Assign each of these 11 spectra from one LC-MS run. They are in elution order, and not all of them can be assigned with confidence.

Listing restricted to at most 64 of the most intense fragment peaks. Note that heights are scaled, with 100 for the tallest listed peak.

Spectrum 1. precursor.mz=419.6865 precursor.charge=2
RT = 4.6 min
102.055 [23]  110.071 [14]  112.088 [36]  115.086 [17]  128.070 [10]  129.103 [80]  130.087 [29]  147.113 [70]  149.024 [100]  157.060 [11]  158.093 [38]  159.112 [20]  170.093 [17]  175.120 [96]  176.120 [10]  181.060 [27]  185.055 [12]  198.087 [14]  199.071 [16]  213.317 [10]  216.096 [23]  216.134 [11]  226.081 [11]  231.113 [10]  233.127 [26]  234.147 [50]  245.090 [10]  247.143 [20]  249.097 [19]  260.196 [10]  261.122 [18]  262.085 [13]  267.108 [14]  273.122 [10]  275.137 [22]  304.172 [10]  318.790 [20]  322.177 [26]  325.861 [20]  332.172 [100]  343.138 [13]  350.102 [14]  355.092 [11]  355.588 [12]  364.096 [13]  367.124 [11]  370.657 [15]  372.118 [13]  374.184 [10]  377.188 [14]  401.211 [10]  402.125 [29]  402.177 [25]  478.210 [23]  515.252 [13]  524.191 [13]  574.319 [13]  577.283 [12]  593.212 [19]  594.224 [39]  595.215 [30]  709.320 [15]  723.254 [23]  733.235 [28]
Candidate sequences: {"NM(ox)VEDSK": 0.55}
Annotation: 102.055 [immonium E]; 129.103 [y1-H2O]; 130.087 [y1-NH3]; 147.113 [y1]; 198.087 [b2-CH4SO]; 216.134 [y2-H2O]; 234.147 [y2]; 262.085 [b2]; 343.138 [b3-H2O]; 478.210 [y4]; 577.283 [y5]

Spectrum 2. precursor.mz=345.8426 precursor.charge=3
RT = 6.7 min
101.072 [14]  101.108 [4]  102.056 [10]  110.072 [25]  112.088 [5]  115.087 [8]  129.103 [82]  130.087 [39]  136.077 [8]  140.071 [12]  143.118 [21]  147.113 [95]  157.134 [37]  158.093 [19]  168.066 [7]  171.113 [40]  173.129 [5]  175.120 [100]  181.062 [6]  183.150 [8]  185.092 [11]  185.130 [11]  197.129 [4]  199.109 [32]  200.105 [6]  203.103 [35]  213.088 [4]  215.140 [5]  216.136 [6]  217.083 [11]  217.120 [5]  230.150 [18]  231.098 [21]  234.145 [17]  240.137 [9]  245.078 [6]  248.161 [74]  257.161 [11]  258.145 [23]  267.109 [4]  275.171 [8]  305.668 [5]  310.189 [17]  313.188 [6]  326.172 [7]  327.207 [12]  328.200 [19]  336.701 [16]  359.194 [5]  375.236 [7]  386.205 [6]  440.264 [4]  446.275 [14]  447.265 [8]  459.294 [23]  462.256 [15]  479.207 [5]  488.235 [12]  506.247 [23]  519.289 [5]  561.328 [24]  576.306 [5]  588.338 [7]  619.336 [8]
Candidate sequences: unknown

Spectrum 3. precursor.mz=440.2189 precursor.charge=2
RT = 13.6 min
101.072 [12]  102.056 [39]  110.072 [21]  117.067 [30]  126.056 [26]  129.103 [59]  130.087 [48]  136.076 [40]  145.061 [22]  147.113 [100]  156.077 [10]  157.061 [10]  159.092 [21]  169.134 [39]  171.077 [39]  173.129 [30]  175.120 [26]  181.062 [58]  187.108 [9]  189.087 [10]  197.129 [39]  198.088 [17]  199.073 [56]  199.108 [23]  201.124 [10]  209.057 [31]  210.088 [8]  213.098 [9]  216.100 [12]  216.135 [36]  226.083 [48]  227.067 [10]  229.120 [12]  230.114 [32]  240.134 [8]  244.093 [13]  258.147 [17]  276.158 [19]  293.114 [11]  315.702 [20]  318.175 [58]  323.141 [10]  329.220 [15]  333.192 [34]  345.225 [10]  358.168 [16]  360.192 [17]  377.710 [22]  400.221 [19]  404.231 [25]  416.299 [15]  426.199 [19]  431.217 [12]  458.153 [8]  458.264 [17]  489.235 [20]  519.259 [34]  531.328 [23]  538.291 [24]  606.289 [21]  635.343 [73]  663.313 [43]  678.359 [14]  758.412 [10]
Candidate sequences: {"ENPVYEK at M+1": 0.40, "QDYQAVR": 0.05}
More than one sequence is compatible with the scan.
Annotation, assuming the first: 102.056 [a1]; 129.103 [y1-H2O]; 130.087 [y1-NH3]; 136.076 [immonium Y]; 147.113 [y1]; 216.100 [a2]; 226.083 [b2-H2O]; 227.067 [b2-NH3]; 244.093 [b2]; 258.147 [y2-H2O]; 276.158 [y2]; 318.175 [y5++]; 360.192 [PVY internal]; 489.235 [PVYE internal]; 538.291 [y4]; 635.343 [y5]

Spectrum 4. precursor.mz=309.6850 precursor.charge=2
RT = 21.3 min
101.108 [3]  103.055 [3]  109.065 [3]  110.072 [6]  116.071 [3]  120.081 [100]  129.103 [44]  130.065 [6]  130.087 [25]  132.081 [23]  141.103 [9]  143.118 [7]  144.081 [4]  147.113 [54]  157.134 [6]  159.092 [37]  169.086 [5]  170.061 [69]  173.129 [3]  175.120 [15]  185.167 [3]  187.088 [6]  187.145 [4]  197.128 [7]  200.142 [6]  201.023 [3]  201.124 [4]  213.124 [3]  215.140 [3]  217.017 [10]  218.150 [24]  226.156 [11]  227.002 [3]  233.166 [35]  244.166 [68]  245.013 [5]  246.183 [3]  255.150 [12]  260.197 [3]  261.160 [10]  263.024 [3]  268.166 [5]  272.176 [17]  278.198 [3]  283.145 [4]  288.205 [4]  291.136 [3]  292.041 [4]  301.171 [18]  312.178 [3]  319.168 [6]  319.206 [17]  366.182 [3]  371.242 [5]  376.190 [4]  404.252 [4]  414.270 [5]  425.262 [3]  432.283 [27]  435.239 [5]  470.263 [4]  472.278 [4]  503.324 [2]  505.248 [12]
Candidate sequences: not identified

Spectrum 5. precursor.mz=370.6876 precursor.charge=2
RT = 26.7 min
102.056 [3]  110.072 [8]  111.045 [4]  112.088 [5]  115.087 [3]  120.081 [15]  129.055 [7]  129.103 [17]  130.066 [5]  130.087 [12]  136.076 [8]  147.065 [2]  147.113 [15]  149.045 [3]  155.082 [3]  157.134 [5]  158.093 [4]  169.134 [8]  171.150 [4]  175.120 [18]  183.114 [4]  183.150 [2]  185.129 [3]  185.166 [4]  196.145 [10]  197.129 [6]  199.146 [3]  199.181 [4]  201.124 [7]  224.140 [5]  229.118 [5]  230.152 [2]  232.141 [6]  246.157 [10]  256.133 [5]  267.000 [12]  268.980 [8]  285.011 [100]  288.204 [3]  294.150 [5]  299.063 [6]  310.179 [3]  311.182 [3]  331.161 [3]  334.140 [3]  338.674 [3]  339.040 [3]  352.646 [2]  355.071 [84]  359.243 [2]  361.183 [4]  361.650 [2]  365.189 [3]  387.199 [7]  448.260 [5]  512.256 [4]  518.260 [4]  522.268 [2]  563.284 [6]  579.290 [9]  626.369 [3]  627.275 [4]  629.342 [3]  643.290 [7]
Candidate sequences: unidentified

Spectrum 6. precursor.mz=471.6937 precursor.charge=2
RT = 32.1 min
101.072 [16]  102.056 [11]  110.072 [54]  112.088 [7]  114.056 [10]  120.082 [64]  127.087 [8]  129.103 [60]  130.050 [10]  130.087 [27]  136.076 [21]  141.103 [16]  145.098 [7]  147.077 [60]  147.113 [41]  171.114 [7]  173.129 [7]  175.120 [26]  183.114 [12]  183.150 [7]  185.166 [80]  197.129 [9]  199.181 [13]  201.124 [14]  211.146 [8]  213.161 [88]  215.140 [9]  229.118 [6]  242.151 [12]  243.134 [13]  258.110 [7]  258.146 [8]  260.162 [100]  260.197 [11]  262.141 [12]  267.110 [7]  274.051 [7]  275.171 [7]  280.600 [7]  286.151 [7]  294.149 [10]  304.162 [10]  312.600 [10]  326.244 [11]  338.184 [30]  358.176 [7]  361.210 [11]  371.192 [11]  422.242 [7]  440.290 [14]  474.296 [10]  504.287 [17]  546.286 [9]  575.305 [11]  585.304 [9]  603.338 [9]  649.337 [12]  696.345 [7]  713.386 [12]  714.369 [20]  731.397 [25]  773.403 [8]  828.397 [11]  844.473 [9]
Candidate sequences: no reliable match
Several fragments fit a peptide of similar m/z: VIQEIVDK, 2+, precursor 472.28. Ions: 147.113 [y1]; 213.161 [b2]; 262.141 [y2]; 361.210 [y3]; 474.296 [y4]; 603.338 [y5]; 731.397 [y6]; 844.473 [y7]

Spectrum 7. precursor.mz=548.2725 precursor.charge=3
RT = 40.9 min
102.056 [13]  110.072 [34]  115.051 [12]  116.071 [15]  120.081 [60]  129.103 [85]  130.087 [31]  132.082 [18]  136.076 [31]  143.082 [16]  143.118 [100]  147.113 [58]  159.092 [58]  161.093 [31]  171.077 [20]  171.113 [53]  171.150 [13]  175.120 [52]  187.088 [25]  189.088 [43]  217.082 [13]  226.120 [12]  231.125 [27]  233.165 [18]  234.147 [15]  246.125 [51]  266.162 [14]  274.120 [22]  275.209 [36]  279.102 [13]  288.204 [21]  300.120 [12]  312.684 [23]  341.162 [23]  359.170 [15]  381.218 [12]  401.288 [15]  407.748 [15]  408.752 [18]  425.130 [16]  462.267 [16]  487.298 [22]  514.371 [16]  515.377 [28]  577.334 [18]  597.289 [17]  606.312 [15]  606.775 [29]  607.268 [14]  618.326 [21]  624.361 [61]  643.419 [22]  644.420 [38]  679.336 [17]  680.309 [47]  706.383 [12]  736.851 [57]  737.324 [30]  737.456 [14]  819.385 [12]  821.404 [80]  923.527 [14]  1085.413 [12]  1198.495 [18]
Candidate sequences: not identified

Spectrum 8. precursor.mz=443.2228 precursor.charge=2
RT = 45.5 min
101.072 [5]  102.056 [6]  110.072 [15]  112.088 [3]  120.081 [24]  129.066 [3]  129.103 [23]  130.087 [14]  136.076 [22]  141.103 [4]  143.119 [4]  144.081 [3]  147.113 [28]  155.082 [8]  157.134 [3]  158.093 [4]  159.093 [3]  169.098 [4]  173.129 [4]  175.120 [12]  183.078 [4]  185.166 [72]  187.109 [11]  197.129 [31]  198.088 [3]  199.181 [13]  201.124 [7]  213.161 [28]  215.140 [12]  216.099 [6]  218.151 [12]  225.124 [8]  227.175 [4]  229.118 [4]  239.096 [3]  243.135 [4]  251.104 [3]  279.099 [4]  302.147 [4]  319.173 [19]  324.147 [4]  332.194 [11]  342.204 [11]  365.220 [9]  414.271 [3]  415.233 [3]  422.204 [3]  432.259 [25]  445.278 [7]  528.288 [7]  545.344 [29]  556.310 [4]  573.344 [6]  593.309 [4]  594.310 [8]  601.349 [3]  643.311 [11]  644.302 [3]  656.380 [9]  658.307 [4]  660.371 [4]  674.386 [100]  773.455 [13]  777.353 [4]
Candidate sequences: {"ELDYFAK": 0.80, "ELYDFAK": 0.05}
More than one sequence is compatible with the scan.
Annotation, assuming the first: 102.056 [a1]; 120.081 [immonium F]; 129.103 [y1-H2O]; 130.087 [y1-NH3]; 136.076 [immonium Y]; 147.113 [y1]; 201.124 [y2-NH3]; 215.140 [a2]; 218.151 [y2]; 225.124 [b2-H2O]; 243.135 [b2]; 365.220 [y3]; 528.288 [y4]; 643.311 [y5]
Apparently also in the isolation window: LVEIIGSR, 2+, precursor 443.77. Ions: 175.120 [y1]; 213.161 [b2]; 319.173 [y3]; 342.204 [b3]; 432.259 [y4]; 545.344 [y5]; 674.386 [y6]; 773.455 [y7]

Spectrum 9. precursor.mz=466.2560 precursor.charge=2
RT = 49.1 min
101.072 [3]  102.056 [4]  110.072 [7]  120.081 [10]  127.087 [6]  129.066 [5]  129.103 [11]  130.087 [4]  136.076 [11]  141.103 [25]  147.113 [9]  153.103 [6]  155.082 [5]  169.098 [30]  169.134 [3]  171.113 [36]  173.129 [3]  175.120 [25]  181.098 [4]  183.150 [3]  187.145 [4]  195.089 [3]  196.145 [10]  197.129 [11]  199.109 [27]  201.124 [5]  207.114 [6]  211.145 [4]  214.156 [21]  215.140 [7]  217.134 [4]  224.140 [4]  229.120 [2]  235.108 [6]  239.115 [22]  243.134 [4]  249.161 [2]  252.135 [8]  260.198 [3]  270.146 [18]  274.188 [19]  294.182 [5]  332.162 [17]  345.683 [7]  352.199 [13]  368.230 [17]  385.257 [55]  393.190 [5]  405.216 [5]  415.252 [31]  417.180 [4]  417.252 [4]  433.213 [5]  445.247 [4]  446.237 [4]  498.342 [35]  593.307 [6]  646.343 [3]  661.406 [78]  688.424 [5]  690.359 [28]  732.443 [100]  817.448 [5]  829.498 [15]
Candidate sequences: {"QIPFGDVR": 0.80}
Annotation: 101.072 [a1]; 120.081 [immonium F]; 175.120 [y1]; 214.156 [a2]; 224.140 [b2-H2O]; 274.188 [y2]; 345.683 [y6++]; 446.237 [y4]; 593.307 [y5]; 690.359 [y6]
Apparently also in the isolation window: TPAYIPIR, 2+, precursor 465.78. Ions: 199.109 [b2]; 270.146 [b3]; 385.257 [y3]; 433.213 [b4]; 498.342 [y4]; 661.406 [y5]; 732.443 [y6]; 829.498 [y7]

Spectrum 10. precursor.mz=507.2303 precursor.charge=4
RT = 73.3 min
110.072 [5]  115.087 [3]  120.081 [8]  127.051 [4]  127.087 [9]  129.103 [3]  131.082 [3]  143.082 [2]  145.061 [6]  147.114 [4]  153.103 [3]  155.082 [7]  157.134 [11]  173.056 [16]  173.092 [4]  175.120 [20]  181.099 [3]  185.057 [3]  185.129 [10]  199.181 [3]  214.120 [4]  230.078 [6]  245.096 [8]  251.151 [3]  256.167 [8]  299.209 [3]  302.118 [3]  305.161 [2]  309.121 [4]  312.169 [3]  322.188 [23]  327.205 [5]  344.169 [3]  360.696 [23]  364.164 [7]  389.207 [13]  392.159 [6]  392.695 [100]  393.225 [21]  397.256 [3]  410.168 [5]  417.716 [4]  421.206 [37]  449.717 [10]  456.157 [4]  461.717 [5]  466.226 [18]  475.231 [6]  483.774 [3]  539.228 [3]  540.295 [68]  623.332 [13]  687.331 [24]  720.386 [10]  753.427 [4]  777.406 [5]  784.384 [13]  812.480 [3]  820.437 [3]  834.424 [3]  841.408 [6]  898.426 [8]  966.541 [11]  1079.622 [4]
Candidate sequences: no peptide assigned

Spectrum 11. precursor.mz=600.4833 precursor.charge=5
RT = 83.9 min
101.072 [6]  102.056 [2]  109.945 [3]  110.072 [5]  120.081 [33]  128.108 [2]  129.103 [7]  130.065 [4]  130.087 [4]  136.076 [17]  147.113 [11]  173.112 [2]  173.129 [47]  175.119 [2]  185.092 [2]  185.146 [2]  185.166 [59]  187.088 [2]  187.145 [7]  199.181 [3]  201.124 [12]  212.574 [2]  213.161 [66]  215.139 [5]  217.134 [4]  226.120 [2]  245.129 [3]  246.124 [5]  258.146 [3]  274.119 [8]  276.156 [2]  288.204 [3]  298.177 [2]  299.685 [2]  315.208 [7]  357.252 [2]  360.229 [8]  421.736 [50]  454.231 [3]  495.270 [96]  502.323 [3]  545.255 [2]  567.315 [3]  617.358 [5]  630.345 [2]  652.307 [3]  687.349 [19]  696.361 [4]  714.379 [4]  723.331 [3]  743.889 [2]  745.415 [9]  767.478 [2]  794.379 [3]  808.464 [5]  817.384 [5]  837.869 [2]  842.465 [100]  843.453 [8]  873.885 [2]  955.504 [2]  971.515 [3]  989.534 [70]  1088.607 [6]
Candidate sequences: none found

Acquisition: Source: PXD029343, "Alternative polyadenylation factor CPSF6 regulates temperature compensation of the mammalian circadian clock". The analysed material came from Homo sapiens. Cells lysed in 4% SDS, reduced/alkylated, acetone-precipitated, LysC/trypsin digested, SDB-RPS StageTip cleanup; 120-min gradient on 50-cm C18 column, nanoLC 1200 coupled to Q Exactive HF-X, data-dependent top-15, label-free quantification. Sample details: strain: U-2 OS; material: cells. Digestion protease: trypsin. Tandem mass spectra were obtained by HCD.